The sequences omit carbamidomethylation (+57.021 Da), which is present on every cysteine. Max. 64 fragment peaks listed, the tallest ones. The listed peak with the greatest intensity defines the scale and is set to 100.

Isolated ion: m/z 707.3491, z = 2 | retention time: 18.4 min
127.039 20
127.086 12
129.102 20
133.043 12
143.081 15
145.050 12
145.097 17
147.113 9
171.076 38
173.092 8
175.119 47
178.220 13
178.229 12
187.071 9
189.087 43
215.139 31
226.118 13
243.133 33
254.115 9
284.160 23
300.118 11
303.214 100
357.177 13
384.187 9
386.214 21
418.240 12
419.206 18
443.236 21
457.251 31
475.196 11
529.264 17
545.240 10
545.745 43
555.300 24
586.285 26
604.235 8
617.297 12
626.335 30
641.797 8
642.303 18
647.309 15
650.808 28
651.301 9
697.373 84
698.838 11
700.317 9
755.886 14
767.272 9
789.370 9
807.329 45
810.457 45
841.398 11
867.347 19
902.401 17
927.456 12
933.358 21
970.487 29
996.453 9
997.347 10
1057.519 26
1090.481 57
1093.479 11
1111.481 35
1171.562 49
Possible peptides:
* IENSCIAAHDKR [99%]
Mods: only the fixed ones
Calculated mass: 1412.6830 Da
Explained intensity: 50%
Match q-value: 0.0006
Source protein: Transforming growth factor-beta-induced protein ig-h3 (TGFBI, Q15582)
Termini: one end was not made by the enzyme
Residues whose order the peaks leave open: none
Identified fragments:
127.039 20 n/a
127.086 12 n/a
129.102 20 n/a
133.043 12 immonium C(cam)
143.081 15 int AA
145.050 12 n/a
145.097 17 n/a
147.113 9 n/a
171.076 38 n/a
173.092 8 n/a
175.119 47 y1
178.220 13 n/a
178.229 12 n/a
187.071 9 n/a
189.087 43 n/a
215.139 31 a2
226.118 13 n/a
243.133 33 b2
254.115 9 n/a
284.160 23 n/a
300.118 11 n/a
303.214 100 y2
357.177 13 b3
384.187 9 n/a
386.214 21 n/a
418.240 12 y3
419.206 18 n/a
443.236 21 n/a
457.251 31 n/a
475.196 11 int NSCI
529.264 17 y9++
545.240 10 n/a
545.745 43 n/a
555.300 24 y4
586.285 26 y10++
604.235 8 b5
617.297 12 n/a
626.335 30 y5
641.797 8 y11-H2O++
642.303 18 n/a
647.309 15 n/a
650.808 28 y11++
651.301 9 n/a
697.373 84 y6
698.838 11 prec-NH3++
700.317 9 n/a
755.886 14 n/a
767.272 9 n/a
789.370 9 n/a
807.329 45 n/a
810.457 45 y7
841.398 11 n/a
867.347 19 n/a
902.401 17 n/a
927.456 12 n/a
933.358 21 n/a
970.487 29 y8
996.453 9 b9
997.347 10 n/a
1057.519 26 y9
1090.481 57 n/a
1093.479 11 b10-H2O
1111.481 35 b10
1171.562 49 y10

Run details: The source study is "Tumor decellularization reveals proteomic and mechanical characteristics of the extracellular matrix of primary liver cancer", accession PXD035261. Sample: Homo sapiens. Protease: trypsin. Instrument: Orbitrap Fusion Lumos, HCD.